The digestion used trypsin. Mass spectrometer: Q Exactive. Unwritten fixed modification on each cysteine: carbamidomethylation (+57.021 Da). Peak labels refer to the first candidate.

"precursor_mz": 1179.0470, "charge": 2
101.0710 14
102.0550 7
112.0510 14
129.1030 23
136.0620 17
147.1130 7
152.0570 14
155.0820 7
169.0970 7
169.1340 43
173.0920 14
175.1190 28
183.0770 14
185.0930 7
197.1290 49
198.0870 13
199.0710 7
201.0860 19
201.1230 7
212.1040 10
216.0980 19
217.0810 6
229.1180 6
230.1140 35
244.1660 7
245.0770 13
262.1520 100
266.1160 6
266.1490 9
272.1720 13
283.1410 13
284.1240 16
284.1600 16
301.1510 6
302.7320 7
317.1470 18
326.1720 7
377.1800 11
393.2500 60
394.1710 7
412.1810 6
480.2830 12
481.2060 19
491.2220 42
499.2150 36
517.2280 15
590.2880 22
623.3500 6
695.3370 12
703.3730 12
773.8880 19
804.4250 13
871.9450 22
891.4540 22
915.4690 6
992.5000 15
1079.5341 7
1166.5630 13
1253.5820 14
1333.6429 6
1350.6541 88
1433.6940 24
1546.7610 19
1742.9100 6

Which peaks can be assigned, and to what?
Imm-Q 101.0710, a1 102.0550, internal-PV-CO 169.1340, a2 173.0920, y1 175.1190, b2-H2O 183.0770, internal-SP 185.0930, internal-PV 197.1290, internal-QS-H2O 198.0870, b2 201.0860, internal-TQ-H2O 212.1040, internal-QS 216.0980, internal-TQ 230.1140, y2 262.1520, internal-SPV-H2O 266.1490, internal-ATQ-H2O 283.1410, b3-H2O 284.1240, internal-SPV 284.1600, internal-ATQ 301.1510, internal-TQS 317.1470, y3 377.1800, internal-VLT[Phospho] 394.1710, b4-H2O 412.1810, y4 491.2220, b5-H2O 499.2150, b5 517.2280, y5 590.2880, b7-H2O 695.3370, y6 703.3730, y15-H3PO4²⁺ 773.8880, y7 804.4250, y17-H3PO4²⁺ 871.9450, y8 891.4540, y18-H3PO4²⁺ 915.4690, y9 992.5000, y10 1079.5341, y11 1166.5630, y12 1253.5820, y13-NH3 1333.6429, y13 1350.6541, y14-H3PO4 1433.6940, y15-H3PO4 1546.7610, y17-H3PO4 1742.9100

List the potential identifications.
- EATQSPVLT[Phospho]PSSSTSTLVNDSR (very high)

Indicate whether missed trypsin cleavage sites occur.
No.

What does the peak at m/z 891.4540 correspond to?
At m/z 891.4540 the ion is y8, which denotes the last 8 residues (STLVNDSR), charge 1+.

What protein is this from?
Serine/threonine-protein phosphatase 2A 56 kDa regulatory subunit (NCU03786, Q7S7P2), residues 39 to 60.

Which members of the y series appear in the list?
y1, y2, y3, y4, y5, y6, y7, y8, y9, y10, y11, y12 and y13.